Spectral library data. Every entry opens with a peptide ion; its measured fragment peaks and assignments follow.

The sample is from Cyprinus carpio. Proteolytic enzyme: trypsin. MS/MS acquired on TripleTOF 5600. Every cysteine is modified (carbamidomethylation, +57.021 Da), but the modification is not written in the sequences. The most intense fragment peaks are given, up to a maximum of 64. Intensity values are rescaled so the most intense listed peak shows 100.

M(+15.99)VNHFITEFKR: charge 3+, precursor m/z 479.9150
102.059	12	?
110.071	18	imm H
120.082	14	imm F
129.104	17	?
136.077	20	?
159.114	12	?
173.129	12	?
175.120	14	y1
187.074	11	?
213.086	20	?
215.141	12	?
219.122	12	?
237.122	15	?
265.122	14	?
285.129	17	?
297.152	14	?
326.176	20	?
371.169	14	b6-17^2
434.219	29	b4-64
446.253	27	?
450.284	26	y3
458.589	17	?
495.784	14	?
497.328	14	?
498.222	14	b4
498.330	14	?
545.354	20	?
546.309	14	?
553.249	18	?
561.302	17	?
562.284	26	?
563.287	33	?
564.302	17	?
570.809	14	?
571.348	64	?
579.321	32	y4
596.320	26	y9^2
617.294	15	?
620.342	17	?
635.389	24	?
636.382	8	?
645.287	20	b5
655.396	14	?
680.366	100	y5
691.348	20	?
705.407	20	?
707.434	16	?
727.410	26	?
772.442	9	?
780.336	9	?
789.419	12	?
793.447	40	y6
820.466	11	?
840.538	9	?
841.409	9	b7-18
842.427	9	?
851.524	6	?
859.442	7	?
873.496	7	?
893.383	7	?
894.510	7	?
940.532	22	y7
1077.580	6	y8
1281.693	15	?
Certainty: high, 99%

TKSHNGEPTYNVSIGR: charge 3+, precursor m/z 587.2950
129.101	15	?
136.075	20	imm Y
171.109	10	?
230.150	11	b2
232.136	15	?
265.120	10	TY internal
278.118	10	?
301.110	10	?
301.160	5	?
304.158	10	?
339.138	16	SHN internal
345.230	15	y3
379.199	10	?
432.255	100	y4
475.227	10	?
476.200	10	?
503.784	11	?
517.310	10	?
525.224	10	?
531.332	32	y5
558.267	10	b10^2
568.286	20	b5
581.606	10	?
628.321	15	?
645.357	41	y6
664.813	15	b12^2
754.334	20	b7
791.365	10	?
806.367	15	?
808.409	16	?
820.170	10	?
820.375	10	?
840.375	10	?
908.456	15	?
909.474	20	y8
919.440	10	?
934.459	20	?
952.443	15	b9
1006.532	41	y9
1032.417	10	?
1097.503	10	b10-18
1269.571	5	?
1289.676	5	?
1331.692	5	?
1341.594	5	?
1372.609	5	?
1386.515	5	?
1412.713	5	?
1464.860	5	?
Certainty: high, 99%

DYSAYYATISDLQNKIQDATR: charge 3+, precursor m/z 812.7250
120.085	7	?
136.077	39	imm Y
175.118	13	y1
226.122	11	?
233.095	9	?
243.146	9	NK internal
251.102	100	a2
259.140	9	y2-17
279.103	29	?
299.138	11	YY-28 internal
304.128	11	?
318.145	12	?
327.135	13	YY internal
347.200	27	y3
348.122	52	b3-18
348.197	9	?
366.135	10	b3
391.155	9	?
398.173	14	AYY internal
419.164	40	b4-18
437.163	9	b4
470.225	9	?
481.206	13	?
552.246	7	?
555.216	7	?
590.293	25	y5
619.218	7	?
622.259	7	?
633.277	7	?
651.350	9	y11^2
686.350	7	y6-17
703.376	24	y6
751.412	7	y13^2
828.416	7	?
831.459	12	y7
837.945	6	?
841.405	6	?
902.513	8	?
910.461	11	y16-17^2
928.479	14	y8-17
945.511	32	y8
1000.490	16	y17^2
1001.003	26	?
1036.539	16	?
1042.522	7	?
1056.533	7	y9-17
1073.569	27	y9
1079.548	16	y19^2
1080.035	31	?
1090.570	5	?
1169.592	7	?
1186.642	31	y10
1187.678	16	?
1197.652	7	?
1301.682	14	y11
1371.705	6	y12-17
1388.695	64	?
1388.709	13	y12
1501.819	14	y13
1602.831	23	y14
1603.881	11	?
1673.868	8	?
1673.880	22	y15
1836.960	24	y16
Certainty: high, 99%